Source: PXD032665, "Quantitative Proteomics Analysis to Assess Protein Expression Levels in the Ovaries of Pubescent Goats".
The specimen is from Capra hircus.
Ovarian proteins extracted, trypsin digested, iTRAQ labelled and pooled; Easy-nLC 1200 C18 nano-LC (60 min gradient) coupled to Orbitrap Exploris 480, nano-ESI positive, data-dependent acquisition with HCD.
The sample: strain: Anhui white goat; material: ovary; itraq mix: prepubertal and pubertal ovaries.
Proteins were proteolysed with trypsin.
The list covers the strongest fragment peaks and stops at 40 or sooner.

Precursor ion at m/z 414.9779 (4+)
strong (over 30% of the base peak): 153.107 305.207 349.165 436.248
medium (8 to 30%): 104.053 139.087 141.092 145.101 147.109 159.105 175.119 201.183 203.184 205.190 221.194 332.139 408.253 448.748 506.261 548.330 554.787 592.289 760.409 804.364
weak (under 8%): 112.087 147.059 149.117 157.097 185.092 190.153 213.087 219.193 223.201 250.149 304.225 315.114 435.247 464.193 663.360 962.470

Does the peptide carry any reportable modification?
Yes, the peptide has an iTRAQ 8-plex tag on the N-terminus, an iTRAQ 8-plex tag on K5 and propionamide on C7.

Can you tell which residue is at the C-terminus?
Arginine, symbol R.

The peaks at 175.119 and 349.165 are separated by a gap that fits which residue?
The spacing of 174.046 matches cysteine (C) with propionamide, whose residue mass is 174.046.

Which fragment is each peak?
- 175.119: y1
- 349.165: y2
- 464.193: y3
- 448.748: y4++
- 506.261: y5++
- 554.787: y6++
- 436.248: b1
- 332.139: y2-NH3
- 408.253: a1
- 185.092: int(PD-CO)
- 213.087: int(PD)
- 548.330: int(DK(+304.21))
- 663.360: int(DK(+304.21)D)
- 760.409: int(PDK(+304.21)D)
- 104.053: Imm-M
- 112.087: Imm-R-NH3

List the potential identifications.
(+304.21)-MLPDK(+304.21)DC(+71.04)R
Match confidence: 0.90

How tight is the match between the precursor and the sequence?
Since the calculated m/z is 414.9810, the error works out to -7.4 ppm.

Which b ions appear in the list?
b1.

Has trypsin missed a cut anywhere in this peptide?
Yes; the enzyme missed 1, after K5.